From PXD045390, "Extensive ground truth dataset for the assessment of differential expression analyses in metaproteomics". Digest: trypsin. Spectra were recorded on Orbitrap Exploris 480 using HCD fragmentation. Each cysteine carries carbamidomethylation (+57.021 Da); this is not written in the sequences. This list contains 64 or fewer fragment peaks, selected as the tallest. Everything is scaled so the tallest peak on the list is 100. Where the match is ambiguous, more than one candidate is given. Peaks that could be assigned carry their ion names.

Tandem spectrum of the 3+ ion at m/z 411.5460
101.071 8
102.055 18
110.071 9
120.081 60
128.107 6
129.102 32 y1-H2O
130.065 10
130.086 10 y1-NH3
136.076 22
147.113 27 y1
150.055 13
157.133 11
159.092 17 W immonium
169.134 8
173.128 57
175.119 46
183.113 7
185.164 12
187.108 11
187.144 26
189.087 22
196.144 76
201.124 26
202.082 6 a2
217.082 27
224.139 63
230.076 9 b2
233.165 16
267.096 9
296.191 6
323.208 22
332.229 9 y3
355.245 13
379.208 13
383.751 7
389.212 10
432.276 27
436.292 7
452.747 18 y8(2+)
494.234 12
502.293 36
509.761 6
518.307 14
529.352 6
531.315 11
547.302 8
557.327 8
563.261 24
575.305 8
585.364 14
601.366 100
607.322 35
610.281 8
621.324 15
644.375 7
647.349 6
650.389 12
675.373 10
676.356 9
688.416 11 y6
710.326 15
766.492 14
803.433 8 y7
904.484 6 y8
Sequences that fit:
  NDVTDWGLGKK (90%)
Modifications: none
Elemental formula: C54H85N15O18
Theoretical neutral mass: 1231.6197 Da
Mass error: -2.9 ppm
Matched intensity: 13%
Bonds covered: 6 of 10
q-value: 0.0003
Order not fixed by the main ion series: N1-D2, W6-L8, G9-K10